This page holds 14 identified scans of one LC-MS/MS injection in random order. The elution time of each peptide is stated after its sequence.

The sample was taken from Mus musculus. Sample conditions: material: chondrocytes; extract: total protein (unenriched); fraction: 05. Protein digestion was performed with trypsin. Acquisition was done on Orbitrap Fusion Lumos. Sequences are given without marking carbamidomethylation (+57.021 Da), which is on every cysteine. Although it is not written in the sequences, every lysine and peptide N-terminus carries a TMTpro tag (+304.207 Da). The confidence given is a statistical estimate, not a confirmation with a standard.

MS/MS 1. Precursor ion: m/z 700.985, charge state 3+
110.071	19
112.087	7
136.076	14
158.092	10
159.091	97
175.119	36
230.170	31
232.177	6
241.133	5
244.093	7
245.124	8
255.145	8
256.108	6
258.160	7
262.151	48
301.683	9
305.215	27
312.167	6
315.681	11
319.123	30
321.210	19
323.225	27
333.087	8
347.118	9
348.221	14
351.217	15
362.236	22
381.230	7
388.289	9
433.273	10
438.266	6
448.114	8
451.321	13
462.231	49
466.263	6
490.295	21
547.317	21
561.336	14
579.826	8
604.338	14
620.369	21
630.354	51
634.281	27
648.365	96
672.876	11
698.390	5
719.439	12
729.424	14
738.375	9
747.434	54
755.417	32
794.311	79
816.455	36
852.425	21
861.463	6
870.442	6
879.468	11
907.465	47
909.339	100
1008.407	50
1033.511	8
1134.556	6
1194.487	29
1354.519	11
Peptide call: GQGTVCWVDCGDAESR
Estimated confidence: 99%
Fragment assignments: immonium R-17 = 112.087; y1-17 = 158.092; immonium W = 159.091; y1 = 175.119; internal-GDA = 244.093; y2-17 = 245.124; y2 = 262.151; intact tag = 305.215; internal-CW-28 = 319.123; internal-DCG = 333.087; internal-CW = 347.118; b1 = 362.236; internal-DCGD = 448.114; y4 = 462.231; b2 = 490.295; b3 = 547.317; a4 = 620.369; b4-18 = 630.354; y6 = 634.281; b4 = 648.365; a5 = 719.439; b5-18 = 729.424; b5 = 747.434; y7 = 794.311; a6 = 879.468; b6 = 907.465; y8 = 909.339; y9 = 1008.407; y10 = 1194.487; y11 = 1354.519
Eluted at 64.8 min

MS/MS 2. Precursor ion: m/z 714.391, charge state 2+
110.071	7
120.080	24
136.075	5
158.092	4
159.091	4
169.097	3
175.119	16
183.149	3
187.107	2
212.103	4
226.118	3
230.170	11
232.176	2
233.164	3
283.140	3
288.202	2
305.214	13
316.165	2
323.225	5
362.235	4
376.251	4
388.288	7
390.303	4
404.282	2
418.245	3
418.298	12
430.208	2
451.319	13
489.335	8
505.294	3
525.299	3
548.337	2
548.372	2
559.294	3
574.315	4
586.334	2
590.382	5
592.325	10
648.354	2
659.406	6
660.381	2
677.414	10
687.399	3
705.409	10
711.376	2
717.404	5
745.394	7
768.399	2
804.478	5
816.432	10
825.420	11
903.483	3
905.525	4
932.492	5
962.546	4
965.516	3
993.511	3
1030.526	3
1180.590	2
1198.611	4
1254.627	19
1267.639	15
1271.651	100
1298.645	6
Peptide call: GYWGGPAFLR
Estimated confidence: 99%
Fragment assignments: immonium F = 120.080; immonium Y = 136.075; y1-17 = 158.092; immonium W = 159.091; y1 = 175.119; internal-GGP = 212.103; internal-GPA = 226.118; internal-GGPA = 283.140; y2 = 288.202; intact tag = 305.214; internal-PAF = 316.165; b1 = 362.235; y3-17 = 418.245; b2 = 525.299; y5-17 = 586.334; y6 = 660.381; b3 = 711.376; y7 = 717.404; b4 = 768.399; b5 = 825.420; y8 = 903.483; a7 = 965.516; b7 = 993.511
Eluted at 96.2 min

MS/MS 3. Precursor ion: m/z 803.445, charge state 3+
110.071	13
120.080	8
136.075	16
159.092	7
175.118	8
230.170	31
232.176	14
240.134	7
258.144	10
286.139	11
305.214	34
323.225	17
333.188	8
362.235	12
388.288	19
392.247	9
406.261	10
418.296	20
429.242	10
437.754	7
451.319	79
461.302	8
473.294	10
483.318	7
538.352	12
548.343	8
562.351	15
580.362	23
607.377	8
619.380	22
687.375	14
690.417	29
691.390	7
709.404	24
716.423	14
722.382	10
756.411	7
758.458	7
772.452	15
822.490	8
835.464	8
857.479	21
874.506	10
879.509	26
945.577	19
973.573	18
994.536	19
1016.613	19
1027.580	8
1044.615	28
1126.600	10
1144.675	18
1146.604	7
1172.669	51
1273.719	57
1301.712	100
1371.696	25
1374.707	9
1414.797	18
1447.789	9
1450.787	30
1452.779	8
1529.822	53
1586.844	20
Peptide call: RENLGVAQEIDGLEEK
Estimated confidence: 99%
Fragment assignments: internal-IDG = 286.139; intact tag = 305.214; b5-17^2 = 429.242; b5^2 = 437.754; y1 = 451.319; y2-18 = 562.351; y2 = 580.362; b3-17 = 687.375; y3-18 = 691.390; y3 = 709.404; b11-18^2 = 756.411; y4 = 822.490; b5-17 = 857.479; b5 = 874.506; y5 = 879.509; a6 = 945.577; b6 = 973.573; y6 = 994.536; a7 = 1016.613; b7-17 = 1027.580; b7 = 1044.615; a8 = 1144.675; b8 = 1172.669; a9 = 1273.719; b9 = 1301.712; b10 = 1414.797; b11 = 1529.822; b12 = 1586.844
Eluted at 82.3 min

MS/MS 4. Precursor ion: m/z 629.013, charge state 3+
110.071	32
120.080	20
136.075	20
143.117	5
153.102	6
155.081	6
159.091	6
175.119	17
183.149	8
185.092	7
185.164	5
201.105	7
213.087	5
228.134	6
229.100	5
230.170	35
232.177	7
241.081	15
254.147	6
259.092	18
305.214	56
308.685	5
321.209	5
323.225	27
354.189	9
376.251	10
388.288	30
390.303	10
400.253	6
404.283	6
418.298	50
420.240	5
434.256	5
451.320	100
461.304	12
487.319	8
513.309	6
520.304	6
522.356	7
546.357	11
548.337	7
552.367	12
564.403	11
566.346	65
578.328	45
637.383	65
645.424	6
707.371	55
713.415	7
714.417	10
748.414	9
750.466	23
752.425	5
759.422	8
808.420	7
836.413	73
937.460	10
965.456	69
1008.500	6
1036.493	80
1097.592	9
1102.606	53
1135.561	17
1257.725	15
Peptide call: LCEEEAVIADK
Estimated confidence: 99%
Fragment assignments: internal-EE-18 = 241.081; internal-EE = 259.092; intact tag = 305.214; a1 = 390.303; b1 = 418.298; y1 = 451.320; y2-18 = 548.337; y2 = 566.346; b2 = 578.328; y3 = 637.383; b3 = 707.371; y4 = 750.466; a4 = 808.420; b4 = 836.413; a5 = 937.460; b5 = 965.456; a6 = 1008.500; b6 = 1036.493; b7 = 1135.561
Eluted at 83.2 min

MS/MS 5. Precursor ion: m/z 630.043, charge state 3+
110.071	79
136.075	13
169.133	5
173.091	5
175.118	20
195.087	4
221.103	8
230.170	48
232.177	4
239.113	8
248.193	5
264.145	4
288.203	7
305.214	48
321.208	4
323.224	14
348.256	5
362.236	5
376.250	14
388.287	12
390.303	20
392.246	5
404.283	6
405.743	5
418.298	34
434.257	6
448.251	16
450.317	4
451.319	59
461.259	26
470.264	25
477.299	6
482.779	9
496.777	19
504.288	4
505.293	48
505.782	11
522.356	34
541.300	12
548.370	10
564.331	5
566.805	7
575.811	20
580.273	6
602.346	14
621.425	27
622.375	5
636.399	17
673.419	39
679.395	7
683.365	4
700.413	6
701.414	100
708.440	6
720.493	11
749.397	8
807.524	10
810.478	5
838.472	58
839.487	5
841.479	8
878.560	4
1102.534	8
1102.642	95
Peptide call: AEPVHTAASVVAK
Estimated confidence: 99%
Fragment assignments: immonium H = 110.071; internal-TA = 173.091; internal-HT-18 = 221.103; internal-HT = 239.113; intact tag = 305.214; a1 = 348.256; b1 = 376.250; y1 = 451.319; b6-18^2 = 461.259; b6^2 = 470.264; a2 = 477.299; b7-18^2 = 496.777; b2 = 505.293; b7^2 = 505.782; y2 = 522.356; b8^2 = 541.300; b9-18^2 = 575.811; b3 = 602.346; y3 = 621.425; a4 = 673.419; b4 = 701.414; y4 = 720.493; y5 = 807.524; a5 = 810.478; b5 = 838.472; y6 = 878.560
Eluted at 59.1 min

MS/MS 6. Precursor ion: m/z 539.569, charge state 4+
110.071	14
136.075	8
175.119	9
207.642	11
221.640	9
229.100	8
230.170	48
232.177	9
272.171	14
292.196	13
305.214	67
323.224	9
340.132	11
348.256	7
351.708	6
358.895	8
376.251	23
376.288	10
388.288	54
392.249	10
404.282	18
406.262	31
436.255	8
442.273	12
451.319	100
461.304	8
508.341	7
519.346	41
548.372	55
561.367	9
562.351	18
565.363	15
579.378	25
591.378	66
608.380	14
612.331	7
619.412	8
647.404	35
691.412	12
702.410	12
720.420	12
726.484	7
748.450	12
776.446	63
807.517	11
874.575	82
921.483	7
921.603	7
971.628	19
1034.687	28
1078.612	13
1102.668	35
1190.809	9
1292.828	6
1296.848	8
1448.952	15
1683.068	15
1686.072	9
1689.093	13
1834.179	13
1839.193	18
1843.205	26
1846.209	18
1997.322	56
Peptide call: HKPMLIDM(ox)NK
Estimated confidence: 99%
Fragment assignments: immonium H = 110.071; b1^2 = 221.640; b2^3 = 292.196; intact tag = 305.214; b1 = 442.273; y1 = 451.319; y2 = 565.363; b5^2 = 608.380; b2 = 874.575; b3 = 971.628; b4 = 1102.668
Eluted at 59.4 min

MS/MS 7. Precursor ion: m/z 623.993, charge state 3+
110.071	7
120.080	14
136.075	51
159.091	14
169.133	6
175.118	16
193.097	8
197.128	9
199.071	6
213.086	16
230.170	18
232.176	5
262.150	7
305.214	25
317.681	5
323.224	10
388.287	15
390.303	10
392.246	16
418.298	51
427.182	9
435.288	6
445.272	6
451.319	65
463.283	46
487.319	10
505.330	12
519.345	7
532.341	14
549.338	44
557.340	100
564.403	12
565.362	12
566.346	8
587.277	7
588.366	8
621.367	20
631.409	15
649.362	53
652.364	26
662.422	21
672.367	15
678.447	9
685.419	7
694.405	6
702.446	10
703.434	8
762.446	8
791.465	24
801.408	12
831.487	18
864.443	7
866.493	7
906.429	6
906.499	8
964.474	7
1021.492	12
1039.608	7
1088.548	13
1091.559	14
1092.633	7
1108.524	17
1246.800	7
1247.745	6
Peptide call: SAWLSGYEDPVVSR
Estimated confidence: 99%
Fragment assignments: immonium Y = 136.075; immonium W = 159.091; y1 = 175.118; y2 = 262.150; intact tag = 305.214; b1 = 392.246; a2 = 435.288; b2-18 = 445.272; b2 = 463.283; y5 = 557.340; a3 = 621.367; b3 = 649.362; y6 = 672.367; b4 = 762.446; y7 = 801.408; b6 = 906.499; y8 = 964.474; y9 = 1021.492; y10 = 1108.524
Eluted at 91.1 min

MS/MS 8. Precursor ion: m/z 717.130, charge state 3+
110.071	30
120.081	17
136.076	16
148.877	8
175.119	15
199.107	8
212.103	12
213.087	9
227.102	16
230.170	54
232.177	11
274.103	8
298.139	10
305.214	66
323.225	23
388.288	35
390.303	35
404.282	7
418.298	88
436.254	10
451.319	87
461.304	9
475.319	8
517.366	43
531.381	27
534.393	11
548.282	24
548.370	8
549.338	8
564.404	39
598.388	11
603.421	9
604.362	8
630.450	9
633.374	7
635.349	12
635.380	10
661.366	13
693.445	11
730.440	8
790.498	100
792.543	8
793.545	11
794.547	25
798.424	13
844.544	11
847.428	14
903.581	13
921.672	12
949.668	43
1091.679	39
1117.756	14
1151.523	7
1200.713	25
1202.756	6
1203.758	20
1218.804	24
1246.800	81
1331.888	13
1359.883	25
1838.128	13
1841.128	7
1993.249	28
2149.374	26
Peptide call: LVKPAEIPELK
Estimated confidence: 99%
Fragment assignments: internal-PE-28 = 199.107; internal-PE = 227.102; internal-PAE = 298.139; intact tag = 305.214; a1 = 390.303; b1 = 418.298; y1 = 451.319; b2 = 517.366; y2 = 564.404; y3 = 693.445; internal-KPAE = 730.440; y4 = 790.498; y5 = 903.581; a3 = 921.672; b3 = 949.668; b5 = 1117.756; y8 = 1200.713; a6 = 1218.804; b6 = 1246.800; a7 = 1331.888; b7 = 1359.883; parent = 2149.374
Probable second peptide in the scan: MLQDDEDTVHLPFER (3+, m/z 717.02): y1 = 175.119; y4 = 548.282; b2 = 549.338; y5 = 661.366; y6 = 798.424; b7 = 1151.523
Eluted at 93.5 min

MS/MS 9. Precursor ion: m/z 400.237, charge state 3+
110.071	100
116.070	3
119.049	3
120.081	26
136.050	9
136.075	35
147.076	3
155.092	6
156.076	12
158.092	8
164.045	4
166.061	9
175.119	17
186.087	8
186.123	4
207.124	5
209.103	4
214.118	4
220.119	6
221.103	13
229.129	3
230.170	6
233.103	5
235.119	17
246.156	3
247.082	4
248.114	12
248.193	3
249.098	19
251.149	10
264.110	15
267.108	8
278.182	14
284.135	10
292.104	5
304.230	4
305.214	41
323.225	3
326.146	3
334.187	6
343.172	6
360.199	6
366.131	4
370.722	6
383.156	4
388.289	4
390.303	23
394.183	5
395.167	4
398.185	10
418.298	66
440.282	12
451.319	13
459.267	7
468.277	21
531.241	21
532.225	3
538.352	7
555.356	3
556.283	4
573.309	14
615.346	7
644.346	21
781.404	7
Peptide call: LHANVNAR
Estimated confidence: 99%
Fragment assignments: immonium H = 110.071; y1-17 = 158.092; y1 = 175.119; internal-AN = 186.087; internal-NV-28 = 186.123; internal-HA = 209.103; internal-NV = 214.118; y2-17 = 229.129; y2 = 246.156; b2^2 = 278.182; intact tag = 305.214; y3-17 = 343.172; y3 = 360.199; b4^2 = 370.722; a1 = 390.303; b1 = 418.298; y4 = 459.267; b6-18^2 = 468.277; b2 = 555.356; y5-17 = 556.283; y5 = 573.309; y6 = 644.346; y7 = 781.404
Eluted at 33.8 min

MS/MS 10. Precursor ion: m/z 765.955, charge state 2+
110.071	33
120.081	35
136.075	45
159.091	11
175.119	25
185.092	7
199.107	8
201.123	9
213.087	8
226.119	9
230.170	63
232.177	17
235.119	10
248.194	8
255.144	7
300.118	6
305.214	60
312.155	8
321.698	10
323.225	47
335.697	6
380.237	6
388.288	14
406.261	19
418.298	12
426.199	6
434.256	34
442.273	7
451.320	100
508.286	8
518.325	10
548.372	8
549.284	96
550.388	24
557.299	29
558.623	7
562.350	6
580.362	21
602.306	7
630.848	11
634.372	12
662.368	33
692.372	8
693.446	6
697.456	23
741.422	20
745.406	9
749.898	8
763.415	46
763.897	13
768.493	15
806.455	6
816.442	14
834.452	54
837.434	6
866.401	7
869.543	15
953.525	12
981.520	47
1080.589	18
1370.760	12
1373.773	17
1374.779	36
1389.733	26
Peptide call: EDLTAFVK
Estimated confidence: 99%
Fragment assignments: immonium F = 120.081; intact tag = 305.214; a1 = 406.261; b1 = 434.256; y1 = 451.320; b2 = 549.284; y2 = 550.388; a3 = 634.372; b3 = 662.368; y3 = 697.456; b4-18 = 745.406; b4 = 763.415; y4 = 768.493; a5 = 806.455; b5-18 = 816.442; b5 = 834.452; y5 = 869.543; a6 = 953.525; b6 = 981.520; b7 = 1080.589
Eluted at 91.5 min

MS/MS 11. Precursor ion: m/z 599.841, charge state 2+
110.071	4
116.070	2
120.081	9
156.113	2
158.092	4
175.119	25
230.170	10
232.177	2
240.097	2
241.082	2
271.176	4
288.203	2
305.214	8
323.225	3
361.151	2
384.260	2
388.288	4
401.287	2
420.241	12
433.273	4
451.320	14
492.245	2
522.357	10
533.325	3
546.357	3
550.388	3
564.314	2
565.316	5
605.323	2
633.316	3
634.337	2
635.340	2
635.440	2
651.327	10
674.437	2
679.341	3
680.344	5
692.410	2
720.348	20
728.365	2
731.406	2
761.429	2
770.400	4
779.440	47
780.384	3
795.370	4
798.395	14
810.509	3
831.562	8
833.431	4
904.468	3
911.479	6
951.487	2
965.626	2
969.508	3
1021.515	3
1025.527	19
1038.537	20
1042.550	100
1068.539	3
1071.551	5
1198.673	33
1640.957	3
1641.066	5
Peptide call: DSGSFLLR
Estimated confidence: 99%
Fragment assignments: immonium F = 120.081; y1-17 = 158.092; y1 = 175.119; y2-17 = 271.176; y2 = 288.203; intact tag = 305.214; y3-17 = 384.260; y3 = 401.287; b1 = 420.241; b4-18 = 633.316; b4 = 651.327; y6 = 692.410; y7-18 = 761.429; a5 = 770.400; y7 = 779.440; b5-18 = 780.384; b5 = 798.395; b6 = 911.479; parent = 1198.673
Eluted at 75.4 min

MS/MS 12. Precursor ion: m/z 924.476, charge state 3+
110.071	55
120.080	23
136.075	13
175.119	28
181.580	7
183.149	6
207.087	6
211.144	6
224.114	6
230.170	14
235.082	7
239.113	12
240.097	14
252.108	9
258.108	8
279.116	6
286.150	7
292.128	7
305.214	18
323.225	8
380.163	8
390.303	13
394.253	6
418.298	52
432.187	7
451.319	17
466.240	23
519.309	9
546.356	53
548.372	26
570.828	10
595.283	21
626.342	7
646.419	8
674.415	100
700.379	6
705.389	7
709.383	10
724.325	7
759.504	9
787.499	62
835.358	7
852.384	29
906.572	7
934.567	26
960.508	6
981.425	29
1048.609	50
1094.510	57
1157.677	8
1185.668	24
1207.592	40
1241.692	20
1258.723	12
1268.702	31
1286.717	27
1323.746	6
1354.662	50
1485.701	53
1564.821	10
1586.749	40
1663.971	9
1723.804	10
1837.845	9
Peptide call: LQQLFNHTMFILEQEEYQR
Estimated confidence: 99%
Fragment assignments: immonium H = 110.071; immonium F = 120.080; immonium Y = 136.075; y1 = 175.119; internal-NH-28 = 224.114; internal-HT = 239.113; internal-EQ-18 = 240.097; internal-NH = 252.108; internal-EQ = 258.108; internal-MF = 279.116; y2-17 = 286.150; internal-YQ = 292.128; intact tag = 305.214; internal-TMF = 380.163; a1 = 390.303; b1 = 418.298; y3 = 466.240; b2 = 546.356; y4 = 595.283; a3 = 646.419; b3 = 674.415; b9-18^2 = 700.379; b9^2 = 709.383; y5 = 724.325; a4 = 759.504; b4 = 787.499; y6-17 = 835.358; y6 = 852.384; a5 = 906.572; b5 = 934.567; y7 = 981.425; b6 = 1048.609; y8 = 1094.510; a7 = 1157.677; b7 = 1185.668; y9 = 1207.592; a8 = 1258.723; b8-18 = 1268.702; b8 = 1286.717; y10 = 1354.662; y11 = 1485.701; b10 = 1564.821; y12 = 1586.749; y13 = 1723.804; y14 = 1837.845
Eluted at 123.5 min

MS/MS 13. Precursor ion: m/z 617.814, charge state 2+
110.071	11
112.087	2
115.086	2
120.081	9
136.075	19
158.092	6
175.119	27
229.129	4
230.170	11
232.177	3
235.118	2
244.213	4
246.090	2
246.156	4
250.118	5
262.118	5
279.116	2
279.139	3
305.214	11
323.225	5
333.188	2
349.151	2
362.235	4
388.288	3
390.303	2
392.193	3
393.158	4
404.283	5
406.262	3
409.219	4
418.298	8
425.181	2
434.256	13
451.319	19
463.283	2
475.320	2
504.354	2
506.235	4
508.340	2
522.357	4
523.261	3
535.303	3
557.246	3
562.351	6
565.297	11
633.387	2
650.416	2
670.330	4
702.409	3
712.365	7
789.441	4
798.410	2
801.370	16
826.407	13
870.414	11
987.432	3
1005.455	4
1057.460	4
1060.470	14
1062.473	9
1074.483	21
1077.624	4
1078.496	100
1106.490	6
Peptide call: EMFNYAR
Estimated confidence: 99%
Fragment assignments: immonium R-17 = 112.087; immonium F = 120.081; immonium Y = 136.075; y1-17 = 158.092; y1 = 175.119; y2-17 = 229.129; y2 = 246.156; intact tag = 305.214; internal-NYA = 349.151; y3-17 = 392.193; internal-MFN = 393.158; a1 = 406.262; y3 = 409.219; internal-FNY = 425.181; b1 = 434.256; y4-17 = 506.235; y4 = 523.261; b2 = 565.297; y5 = 670.330; b3 = 712.365; a4 = 798.410; y6 = 801.370; b4 = 826.407
Eluted at 66.5 min

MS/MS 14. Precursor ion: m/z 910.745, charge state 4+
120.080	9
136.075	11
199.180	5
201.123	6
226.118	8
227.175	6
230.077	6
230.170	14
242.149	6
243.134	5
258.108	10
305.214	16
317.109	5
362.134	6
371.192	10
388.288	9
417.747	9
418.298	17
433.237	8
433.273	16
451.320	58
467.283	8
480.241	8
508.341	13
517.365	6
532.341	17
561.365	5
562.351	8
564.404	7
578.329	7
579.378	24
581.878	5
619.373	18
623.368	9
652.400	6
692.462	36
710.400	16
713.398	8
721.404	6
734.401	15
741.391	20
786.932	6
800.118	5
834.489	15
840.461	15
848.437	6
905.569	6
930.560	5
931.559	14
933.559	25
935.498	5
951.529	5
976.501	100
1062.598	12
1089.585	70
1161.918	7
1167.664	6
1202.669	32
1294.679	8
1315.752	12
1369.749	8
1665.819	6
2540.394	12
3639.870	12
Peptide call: QVSDNQLLLQELGSGDGVIMAFDNVLQK
Estimated confidence: 99%
Fragment assignments: immonium F = 120.080; internal-LL-28 = 199.180; internal-LL = 227.175; internal-DN = 230.077; internal-QL = 242.149; internal-EL = 243.134; internal-QE = 258.108; intact tag = 305.214; internal-SDN = 317.109; internal-LQE = 371.192; b1 = 433.273; y1 = 451.320; b2 = 532.341; y2-18 = 561.365; y2-17 = 562.351; y2 = 579.378; b3 = 619.373; y3 = 692.462; b4 = 734.401; b5 = 848.437; y5 = 905.569; b6 = 976.501; b7 = 1089.585; y7 = 1167.664; b8 = 1202.669; b9 = 1315.752; y9 = 1369.749
Eluted at 131.8 min